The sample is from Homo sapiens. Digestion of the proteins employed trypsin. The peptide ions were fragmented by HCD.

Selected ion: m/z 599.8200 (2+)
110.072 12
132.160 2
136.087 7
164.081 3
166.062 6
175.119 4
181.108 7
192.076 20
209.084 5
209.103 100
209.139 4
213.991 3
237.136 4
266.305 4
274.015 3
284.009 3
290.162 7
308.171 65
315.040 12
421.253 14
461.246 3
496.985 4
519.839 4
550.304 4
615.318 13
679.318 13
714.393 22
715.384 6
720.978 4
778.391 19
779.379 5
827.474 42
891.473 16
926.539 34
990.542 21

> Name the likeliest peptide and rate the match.
AHVIVM[+15.9949]AATNR (very strong, 99%)

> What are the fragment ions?
175.119 y1, 461.246 y4, 679.318 y6, 778.391 y7, 891.473 y8, 990.542 y9, 209.103 b2, 308.171 b3, 421.253 b4, 615.318 y6-CH4SO, 714.393 y7-CH4SO, 827.474 y8-CH4SO, 926.539 y9-CH4SO, 290.162 b3-H2O, 181.108 a2, 209.139 int HV-CO, 237.136 int HV, 110.072 H immonium